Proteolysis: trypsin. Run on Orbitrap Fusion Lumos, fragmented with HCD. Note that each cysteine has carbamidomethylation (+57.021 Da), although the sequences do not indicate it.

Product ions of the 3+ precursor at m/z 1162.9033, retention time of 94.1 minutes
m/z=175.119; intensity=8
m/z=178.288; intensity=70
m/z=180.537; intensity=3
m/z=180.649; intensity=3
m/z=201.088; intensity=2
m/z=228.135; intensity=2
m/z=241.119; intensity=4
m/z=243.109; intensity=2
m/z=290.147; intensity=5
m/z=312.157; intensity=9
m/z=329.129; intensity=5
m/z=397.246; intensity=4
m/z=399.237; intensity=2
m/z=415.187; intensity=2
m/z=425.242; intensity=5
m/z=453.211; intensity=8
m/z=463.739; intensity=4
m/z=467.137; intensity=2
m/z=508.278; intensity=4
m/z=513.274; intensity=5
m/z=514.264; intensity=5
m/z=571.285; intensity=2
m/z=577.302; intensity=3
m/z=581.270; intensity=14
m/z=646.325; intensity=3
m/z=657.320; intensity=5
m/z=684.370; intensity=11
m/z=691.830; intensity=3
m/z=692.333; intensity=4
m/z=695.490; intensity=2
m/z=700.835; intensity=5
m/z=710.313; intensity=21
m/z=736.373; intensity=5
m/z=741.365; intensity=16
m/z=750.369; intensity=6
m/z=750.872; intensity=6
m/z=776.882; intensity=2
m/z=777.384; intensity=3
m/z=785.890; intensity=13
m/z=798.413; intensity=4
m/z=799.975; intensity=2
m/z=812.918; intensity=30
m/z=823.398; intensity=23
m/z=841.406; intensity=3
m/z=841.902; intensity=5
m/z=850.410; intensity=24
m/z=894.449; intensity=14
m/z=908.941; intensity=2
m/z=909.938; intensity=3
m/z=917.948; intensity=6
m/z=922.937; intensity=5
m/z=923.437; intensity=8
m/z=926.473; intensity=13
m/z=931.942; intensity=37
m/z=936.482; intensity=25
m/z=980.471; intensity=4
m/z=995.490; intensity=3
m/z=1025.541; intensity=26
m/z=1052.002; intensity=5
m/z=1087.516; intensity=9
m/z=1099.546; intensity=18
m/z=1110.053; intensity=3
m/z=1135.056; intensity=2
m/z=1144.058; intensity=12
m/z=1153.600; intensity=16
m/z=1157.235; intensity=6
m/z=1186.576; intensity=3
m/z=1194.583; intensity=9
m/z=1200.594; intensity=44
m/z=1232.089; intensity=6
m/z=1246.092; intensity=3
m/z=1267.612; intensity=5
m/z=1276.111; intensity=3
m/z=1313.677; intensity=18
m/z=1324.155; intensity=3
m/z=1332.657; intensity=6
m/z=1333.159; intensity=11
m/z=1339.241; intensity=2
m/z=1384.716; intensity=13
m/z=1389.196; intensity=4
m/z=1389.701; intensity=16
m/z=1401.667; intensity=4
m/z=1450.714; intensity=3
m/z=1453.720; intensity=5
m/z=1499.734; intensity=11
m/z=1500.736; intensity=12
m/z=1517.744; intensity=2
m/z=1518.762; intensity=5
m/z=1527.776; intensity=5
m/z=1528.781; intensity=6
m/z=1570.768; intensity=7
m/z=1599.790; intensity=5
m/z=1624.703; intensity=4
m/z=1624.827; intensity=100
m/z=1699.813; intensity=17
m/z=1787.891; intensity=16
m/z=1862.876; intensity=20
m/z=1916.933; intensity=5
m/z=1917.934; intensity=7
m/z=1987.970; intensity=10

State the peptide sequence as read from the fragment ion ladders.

The precursor m/z of 1162.9033 at charge 3+ translates to a neutral mass of 3485.688 Da.

Starting from water plus a proton (19.018), the y series reads from the C-terminus:
y1 175.119: +156.101 = R
y2 290.147: +115.028 = D
y3 453.211: +163.064 = Y
y4 581.270: +128.059 = Q
y5 710.313: +129.043 = E
y6 823.398: +113.085 = L/I
y7 936.482: +113.084 = L/I
y8 1099.546: +163.064 = Y
y9 1200.594: +101.048 = T
y10 1313.677: +113.083 = L/I
y11 1384.716: +71.039 = A
y12 1527.776: +143.060 = E(+14.02)
y13 1624.827: +97.051 = P
y14 1787.891: +163.064 = Y
y15 1916.933: +129.042 = E
y16 1987.970: +71.037 = A
Remainder from the last y ion to MH+: 1498.73 = a gap of unknown composition

b ladder as read from the N-terminus, with a proton (1.007) as the base:
b? 399.237: +398.230 = a gap of unknown composition
b? 514.264: +115.027 = D
b? 571.285: +57.021 = G
b? 684.370: +113.085 = L/I
b? 798.413: +114.043 = N
b? 926.473: +128.060 = Q
b? 1025.541: +99.068 = V
b? 1153.600: +128.059 = Q
b? 1499.734: +346.134 = a gap of unknown composition
b? 1570.768: +71.034 = A
b? 1699.813: +129.045 = E
b? 1862.876: +163.063 = Y

That gives (398.230 Da)DGLNQVQ(346.134 Da)AEYPE[+14.0157]ALTYLLEQYDR; these steps do not settle the rest. L = Leu or Ile.

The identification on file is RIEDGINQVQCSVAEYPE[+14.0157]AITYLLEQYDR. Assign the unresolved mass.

Gap 398.230 -> RIE (398.228)
Gap 346.134 -> C[+57.0215]SV (346.131)
Total: 3485.677 Da calculated, 3485.688 Da from the precursor.

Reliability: 0.90
Labelled peaks:
175.119  y1
201.088  int. AE
228.135  int. IN
241.119  int. PE[+14.0157]
243.109  int. NQ
290.147  y2
312.157  int. PE[+14.0157]A
399.237  b3
415.187  int. IEDG
425.242  int. PE[+14.0157]AI
453.211  y3
463.739  b8(2+)
513.274  b9(2+)
514.264  b4
571.285  b5
577.302  b10(2+)
581.270  y4
657.320  b11(2+)
684.370  b6
691.830  b12-H2O(2+)
692.333  b12-H2O(2+)+i
700.835  b12(2+)
710.313  y5
741.365  b13-H2O(2+)
750.369  b13(2+)
750.872  b13(2+)+i
776.882  b14-H2O(2+)
777.384  b14-H2O(2+)+i
785.890  b14(2+)
798.413  b7
812.918  y13(2+)
823.398  y6
841.406  b15-H2O(2+)
841.902  b15-NH3(2+)
850.410  b15(2+)
894.449  y14(2+)
922.937  b16-H2O(2+)
923.437  b16-NH3(2+)
926.473  b8
931.942  b16(2+)
936.482  y7
980.471  b17(2+)
1025.541  b9
1052.002  b18(2+)
1087.516  b19(2+)
1099.546  y8
1135.056  b20-H2O(2+)
1144.058  b20(2+)
1153.600  b10
1157.235  p-NH3(3+)
1194.583  b21(2+)
1200.594  y9
1267.612  b22-NH3(2+)
1276.111  b22(2+)
1313.677  y10
1324.155  b23-NH3(2+)
1332.657  b23(2+)
1333.159  b23(2+)+i
1384.716  y11
1389.196  b24(2+)
1453.720  b25(2+)
1499.734  b13
1500.736  b13+i
1517.744  b26(2+)
1527.776  y12
1528.781  y12+i
1570.768  b14
1624.827  y13
1699.813  b15
1787.891  y14
1862.876  b16
1916.933  y15
1917.934  y15+i
1987.970  y16